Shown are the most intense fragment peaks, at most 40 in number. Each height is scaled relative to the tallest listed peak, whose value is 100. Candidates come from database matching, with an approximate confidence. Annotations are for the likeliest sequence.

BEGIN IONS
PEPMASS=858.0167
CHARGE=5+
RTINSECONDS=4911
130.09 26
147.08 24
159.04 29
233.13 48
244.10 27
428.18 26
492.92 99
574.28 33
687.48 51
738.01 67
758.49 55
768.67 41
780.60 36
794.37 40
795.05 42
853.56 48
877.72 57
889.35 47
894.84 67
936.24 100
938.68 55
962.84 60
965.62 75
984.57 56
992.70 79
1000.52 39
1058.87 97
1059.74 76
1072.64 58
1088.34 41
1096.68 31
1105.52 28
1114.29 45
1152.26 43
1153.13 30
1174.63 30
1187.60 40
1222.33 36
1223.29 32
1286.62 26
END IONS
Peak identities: 130.09 = y1-NH3, 147.08 = y1, 159.04 = immonium W, 233.13 = a2, 492.92 = y9²⁺, 574.28 = y5, 687.48 = y6, 738.01 = b11²⁺, 758.49 = y7, 768.67 = b18³⁺, 794.37 = b12²⁺, 936.24 = y18²⁺, 962.84 = b23³⁺, 984.57 = y9, 992.70 = y19²⁺, 1000.52 = y27³⁺, 1072.64 = b27³⁺, 1105.52 = y21-NH3²⁺ or y21-H2O²⁺, 1114.29 = y21²⁺, 1152.26 = b18²⁺, 1174.63 = b9, 1222.33 = y23²⁺, 1286.62 = y24²⁺
Top hit: FLQDHKEFENWLQQSENELDSMHKGGSSPEALNSLLK (good, 90%)
Modified residues: none; Elemental formula: C187H285N51O63S; Calculated monoisotopic mass: 4285.0386 Da; Precursor mass error: +2.0 ppm; Organism: Mus musculus; Measured neutral mass: 4285.047 Da

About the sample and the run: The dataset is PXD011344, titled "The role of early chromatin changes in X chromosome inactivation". The analysed material came from Mus musculus. The sample: strain: TX1072 female embryonic stem cell line or derived clone; material: embryonic stem cell nuclear extract; extract: anti-FLAG immunoprecipitation, on-bead digest. Digestion: trypsin. Instrument: Orbitrap Fusion; fragmentation: HCD. Fragment m/z values are accurate only to about 0.5.